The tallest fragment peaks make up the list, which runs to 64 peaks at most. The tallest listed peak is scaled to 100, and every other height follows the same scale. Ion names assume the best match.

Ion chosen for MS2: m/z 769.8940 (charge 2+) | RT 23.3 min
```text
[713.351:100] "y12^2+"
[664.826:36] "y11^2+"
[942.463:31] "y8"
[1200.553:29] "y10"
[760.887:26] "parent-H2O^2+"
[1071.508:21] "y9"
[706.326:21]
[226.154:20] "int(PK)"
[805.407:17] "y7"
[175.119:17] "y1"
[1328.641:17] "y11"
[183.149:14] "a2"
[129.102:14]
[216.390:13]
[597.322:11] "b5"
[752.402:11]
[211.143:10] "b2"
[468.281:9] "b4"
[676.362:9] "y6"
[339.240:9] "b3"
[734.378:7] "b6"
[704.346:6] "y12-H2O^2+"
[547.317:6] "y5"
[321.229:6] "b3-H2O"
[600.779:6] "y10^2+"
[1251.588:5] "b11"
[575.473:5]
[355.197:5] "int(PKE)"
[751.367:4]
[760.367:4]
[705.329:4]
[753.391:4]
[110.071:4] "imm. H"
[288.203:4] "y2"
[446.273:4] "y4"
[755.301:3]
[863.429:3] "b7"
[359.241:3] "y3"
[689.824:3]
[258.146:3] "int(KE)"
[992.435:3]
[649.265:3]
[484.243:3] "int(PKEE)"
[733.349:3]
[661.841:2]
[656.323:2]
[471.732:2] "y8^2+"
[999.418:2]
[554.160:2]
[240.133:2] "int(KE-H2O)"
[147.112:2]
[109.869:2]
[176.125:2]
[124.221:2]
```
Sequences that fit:
#1 LPKEEHEETSAIR | very high
Modified residues: none | Chemical formula: C65H107N19O24 | Calculated monoisotopic mass: 1537.7736 Da | Bonds covered: 12 of 12 | From protein: SEC24 homolog D, COPII coat complex component (Sec24d, Q6NXL1) | Taxon: Mus musculus | Residues the ladder does not order: none

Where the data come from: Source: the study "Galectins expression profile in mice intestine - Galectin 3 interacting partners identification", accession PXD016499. The sample analysed here came from Mus musculus. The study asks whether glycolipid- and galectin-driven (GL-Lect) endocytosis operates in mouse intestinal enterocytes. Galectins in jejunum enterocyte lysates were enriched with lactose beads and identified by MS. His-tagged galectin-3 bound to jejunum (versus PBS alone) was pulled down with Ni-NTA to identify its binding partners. The sample: strain: C57BL/6; material: jejunum enterocytes. Digest: trypsin. MS/MS fragmentation: HCD.